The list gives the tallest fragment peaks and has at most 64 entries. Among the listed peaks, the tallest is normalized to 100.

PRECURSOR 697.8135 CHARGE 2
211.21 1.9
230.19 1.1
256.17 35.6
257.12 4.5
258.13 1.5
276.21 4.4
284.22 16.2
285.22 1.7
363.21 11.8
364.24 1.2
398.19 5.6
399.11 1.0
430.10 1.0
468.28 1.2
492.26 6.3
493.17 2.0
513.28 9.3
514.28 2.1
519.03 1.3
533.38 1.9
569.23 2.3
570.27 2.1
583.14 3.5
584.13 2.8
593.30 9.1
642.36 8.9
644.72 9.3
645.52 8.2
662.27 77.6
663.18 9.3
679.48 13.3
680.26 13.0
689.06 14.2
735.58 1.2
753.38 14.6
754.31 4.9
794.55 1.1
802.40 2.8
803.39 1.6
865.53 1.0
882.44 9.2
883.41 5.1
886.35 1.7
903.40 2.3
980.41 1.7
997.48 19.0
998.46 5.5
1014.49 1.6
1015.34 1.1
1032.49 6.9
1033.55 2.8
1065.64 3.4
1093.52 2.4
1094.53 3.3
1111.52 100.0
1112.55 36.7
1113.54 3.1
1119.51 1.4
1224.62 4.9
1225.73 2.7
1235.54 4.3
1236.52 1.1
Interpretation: (cam)-LLNDEC(cam)TESTR
Estimated confidence: fair, 80%
Other possibilities: none of these - speculative, 20%
Peaks accounted for: 256.17: a2; 276.21: y2; 284.22: b2; 363.21: y3; 364.24: y3 M+1; 398.19: b3; 399.11: b3 M+1; 492.26: y4; 493.17: y4 M+1; 513.28: b4; 514.28: b4 M+1; 593.30: y5; 642.36: b5; 689.06: p-H2O(2+); 753.38: y6; 754.31: y6 M+1; 802.40: b6; 803.39: b6 M+1; 882.44: y7; 883.41: y7 M+1; 903.40: b7; 997.48: y8; 998.46: y8 M+1; 1014.49: b8-H2O; 1015.34: b8-H2O M+1; 1032.49: b8; 1033.55: b8 M+1; 1093.52: y9-H2O; 1094.53: y9-NH3; 1111.52: y9; 1112.55: y9 M+1; 1119.51: b9; 1224.62: y10; 1225.73: y10 M+1

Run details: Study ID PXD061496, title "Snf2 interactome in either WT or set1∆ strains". The sample derives from Saccharomyces cerevisiae. The sample: material: Snf2-GFP affinity purification; extract: GFP nanobody pull-down, in-gel trypsin digest. The digest was prepared with trypsin. MS instrument: Orbitrap Fusion. MS2 resolution: low (0.5 m/z tolerance).